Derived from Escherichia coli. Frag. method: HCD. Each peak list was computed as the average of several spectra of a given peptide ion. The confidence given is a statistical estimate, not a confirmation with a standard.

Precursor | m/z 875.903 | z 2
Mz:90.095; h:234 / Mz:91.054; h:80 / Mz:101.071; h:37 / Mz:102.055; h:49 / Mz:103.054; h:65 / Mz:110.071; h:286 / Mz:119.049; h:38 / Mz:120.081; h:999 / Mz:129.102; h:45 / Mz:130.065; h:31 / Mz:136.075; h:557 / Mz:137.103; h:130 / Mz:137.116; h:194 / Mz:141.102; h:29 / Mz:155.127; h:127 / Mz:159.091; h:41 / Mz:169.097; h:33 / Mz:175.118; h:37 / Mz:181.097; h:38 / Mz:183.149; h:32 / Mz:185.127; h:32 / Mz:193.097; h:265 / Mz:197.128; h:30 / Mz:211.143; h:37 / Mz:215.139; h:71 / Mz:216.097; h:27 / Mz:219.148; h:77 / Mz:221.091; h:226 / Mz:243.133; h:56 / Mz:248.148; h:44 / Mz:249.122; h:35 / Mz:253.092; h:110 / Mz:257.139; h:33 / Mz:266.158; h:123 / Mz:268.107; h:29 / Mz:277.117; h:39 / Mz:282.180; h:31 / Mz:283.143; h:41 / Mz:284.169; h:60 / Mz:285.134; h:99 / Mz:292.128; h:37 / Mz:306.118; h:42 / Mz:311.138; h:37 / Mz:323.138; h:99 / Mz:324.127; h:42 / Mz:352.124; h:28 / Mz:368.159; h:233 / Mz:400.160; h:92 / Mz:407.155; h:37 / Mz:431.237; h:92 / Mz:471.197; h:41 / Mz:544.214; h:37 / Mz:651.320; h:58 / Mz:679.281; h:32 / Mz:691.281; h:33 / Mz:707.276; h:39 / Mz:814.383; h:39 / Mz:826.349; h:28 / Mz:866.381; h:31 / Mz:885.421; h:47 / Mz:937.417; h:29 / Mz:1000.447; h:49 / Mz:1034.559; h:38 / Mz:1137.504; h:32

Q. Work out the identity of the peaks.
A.
mz,ion
155.127,y_1
284.169,y_2
431.237,y_3
651.320,y_5
814.383,y_6
885.421,y_7
1000.447,y_8
1137.504,y_9
221.091,b_2
368.159,b_3
866.381,b_7
937.417,b_8
137.116,y_1-H2O
266.158,y_2-H2O
193.097,a_2
249.122,internal FE-CO
253.092,internal HD
257.139,internal FH-CO
277.117,internal FE
283.143,internal YF-CO
285.134,internal FH
292.128,internal AYG
311.138,internal YF
324.127,internal HDA
400.160,internal FHD
407.155,internal DAYG
471.197,internal FHDA
102.055,imm. E
110.071,imm. H
120.081,imm. F
136.075,imm. Y

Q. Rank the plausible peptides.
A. GYFVFHDAYGYFEK(+8.01)
Estimated probability: 99%

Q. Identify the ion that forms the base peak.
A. m/z 120.081 corresponds to imm. F, i.e. the immonium ion of phenylalanine.

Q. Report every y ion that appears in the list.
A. y1, y2, y3, y5, y6, y7, y8 and y9.

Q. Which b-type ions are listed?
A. b2, b3, b7 and b8.

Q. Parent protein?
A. High-affinity zinc uptake system protein ZnuA (znuA, P39172), residues 202 to 215.